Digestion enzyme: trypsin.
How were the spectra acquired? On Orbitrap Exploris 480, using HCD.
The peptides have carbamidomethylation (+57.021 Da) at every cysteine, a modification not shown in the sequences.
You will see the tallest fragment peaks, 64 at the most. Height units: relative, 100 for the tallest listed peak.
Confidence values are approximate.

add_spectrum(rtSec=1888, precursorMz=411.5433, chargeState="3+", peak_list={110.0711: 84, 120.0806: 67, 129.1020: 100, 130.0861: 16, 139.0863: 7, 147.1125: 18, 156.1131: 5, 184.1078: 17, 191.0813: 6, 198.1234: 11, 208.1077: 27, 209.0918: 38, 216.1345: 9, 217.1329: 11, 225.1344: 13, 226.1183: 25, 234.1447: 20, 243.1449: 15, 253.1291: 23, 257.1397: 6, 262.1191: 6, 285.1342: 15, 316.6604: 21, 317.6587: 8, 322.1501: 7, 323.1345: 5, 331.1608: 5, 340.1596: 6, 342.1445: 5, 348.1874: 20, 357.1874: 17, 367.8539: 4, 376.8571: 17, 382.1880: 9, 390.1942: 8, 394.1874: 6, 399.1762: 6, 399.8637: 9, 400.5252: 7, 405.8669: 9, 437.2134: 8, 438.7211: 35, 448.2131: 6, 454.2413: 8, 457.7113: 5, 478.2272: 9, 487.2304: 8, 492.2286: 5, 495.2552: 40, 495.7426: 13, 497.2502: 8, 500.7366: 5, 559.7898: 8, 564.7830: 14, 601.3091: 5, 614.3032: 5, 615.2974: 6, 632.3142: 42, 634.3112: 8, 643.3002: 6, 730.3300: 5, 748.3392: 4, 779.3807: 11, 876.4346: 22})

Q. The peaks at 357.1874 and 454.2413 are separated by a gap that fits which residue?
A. For a gap of 97.0539, the match is proline (P), with residue mass 97.0528.

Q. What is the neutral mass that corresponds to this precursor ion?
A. 1231.608 Da, found by subtracting 1.00728 from the m/z and multiplying the difference by 3.

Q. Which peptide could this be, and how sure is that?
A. NKNPFHFNSK
Est. probability: 0.99

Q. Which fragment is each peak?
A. immonium H 110.0711; immonium F 120.0806; y1-H2O 129.1020; y1-NH3 130.0861; y1 147.1125; y2-H2O 216.1345; b2-H2O 225.1344; b2-NH3 226.1183; y2 234.1447; b2 243.1449; int FH-CO 257.1397; int FN 262.1191; int FH 285.1342; y5++ 316.6604; y3-NH3 331.1608; b3-NH3 340.1596; y3 348.1874; b3 357.1874; int PFH 382.1880; y6++ 390.1942; int HFN 399.1762; parent-NH3+++ 405.8669; b4-NH3 437.2134; y7++ 438.7211; b4 454.2413; y4-NH3 478.2272; y8-NH3++ 487.2304; y4 495.2552; y8++ 495.7426; y9++ 559.7898; b5 601.3091; y5-H2O 614.3032; y5 632.3142; int PFHFN 643.3002; int PFHFNS 730.3300; y6 779.3807; y7 876.4346

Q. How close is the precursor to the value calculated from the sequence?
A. The m/z should be 411.5439 in theory, so the error is -1.4 ppm.